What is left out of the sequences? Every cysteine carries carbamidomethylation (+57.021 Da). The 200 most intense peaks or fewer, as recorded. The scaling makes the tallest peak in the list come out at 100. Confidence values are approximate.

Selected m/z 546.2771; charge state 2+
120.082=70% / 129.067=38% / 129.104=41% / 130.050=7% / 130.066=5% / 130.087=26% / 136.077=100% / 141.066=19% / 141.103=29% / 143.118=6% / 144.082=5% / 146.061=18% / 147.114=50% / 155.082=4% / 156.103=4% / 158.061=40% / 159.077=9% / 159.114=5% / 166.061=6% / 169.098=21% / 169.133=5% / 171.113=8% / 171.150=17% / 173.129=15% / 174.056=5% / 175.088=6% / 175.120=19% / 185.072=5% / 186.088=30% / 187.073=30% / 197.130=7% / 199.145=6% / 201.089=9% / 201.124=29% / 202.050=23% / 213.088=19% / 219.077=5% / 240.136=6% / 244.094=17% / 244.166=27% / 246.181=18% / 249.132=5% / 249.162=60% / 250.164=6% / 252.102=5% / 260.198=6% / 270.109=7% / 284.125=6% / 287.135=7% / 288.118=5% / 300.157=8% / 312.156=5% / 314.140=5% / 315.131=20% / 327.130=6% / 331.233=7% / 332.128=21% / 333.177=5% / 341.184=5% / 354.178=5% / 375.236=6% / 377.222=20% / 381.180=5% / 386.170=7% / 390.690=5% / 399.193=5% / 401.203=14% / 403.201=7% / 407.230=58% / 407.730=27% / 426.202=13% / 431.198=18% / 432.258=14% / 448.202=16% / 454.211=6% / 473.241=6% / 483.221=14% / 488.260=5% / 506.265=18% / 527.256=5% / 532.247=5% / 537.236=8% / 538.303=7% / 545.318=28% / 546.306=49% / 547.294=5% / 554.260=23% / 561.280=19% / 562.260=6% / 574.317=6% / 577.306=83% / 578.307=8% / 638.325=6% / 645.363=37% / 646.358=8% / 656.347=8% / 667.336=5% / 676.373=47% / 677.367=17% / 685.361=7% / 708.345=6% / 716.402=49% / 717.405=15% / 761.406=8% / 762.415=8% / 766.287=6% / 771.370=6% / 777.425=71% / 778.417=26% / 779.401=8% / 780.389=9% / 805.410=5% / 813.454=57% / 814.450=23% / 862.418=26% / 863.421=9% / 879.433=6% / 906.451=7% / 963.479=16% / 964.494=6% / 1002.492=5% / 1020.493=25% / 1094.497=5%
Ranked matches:
1. AGGETVAEMVK (confidence 99%)
PTMs: none | Elemental formula: C45H78N12O17S | Backbone bonds with an ion: 10 of 10 | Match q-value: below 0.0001 | Measured neutral mass: 1090.540 Da | Residues whose order the peaks leave open: none
Ion assignments: {"147.114": "y1 +K", "246.181": "y2 +V", "377.222": "y3 +M", "506.265": "y4 +E", "577.306": "y5 +A", "676.373": "y6 +V", "777.425": "y7 +T", "906.451": "y8 +E", "963.479": "y9 +G", "1020.493": "y10 +G", "129.067": "b2 +AG", "186.088": "b3 +G", "315.131": "b4 +E", "129.104": "y1-H2O", "130.087": "y1-NH3", "488.260": "y4-H2O", "473.241": "y9-H2O++", "1002.492": "y10-H2O", "287.135": "a4", "244.094": "int(GGE)", "270.109": "int(GET-H2O)", "288.118": "int(GET)", "300.157": "int(VAE)", "332.128": "int(AEM)", "401.203": "int(ETVA)", "431.198": "int(VAEM)", "578.307": "y5 isotope"}

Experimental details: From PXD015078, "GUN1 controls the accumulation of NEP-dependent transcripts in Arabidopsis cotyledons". This sample is of Arabidopsis thaliana origin. The sample: strain: Col-0; genotype: wild type; material: seedlings (cotyledons); treatment: lincomycin; time: 6 days after sowing; extract: soluble protein fraction. For digestion, trypsin was used. Instrument of acquisition: Q Exactive.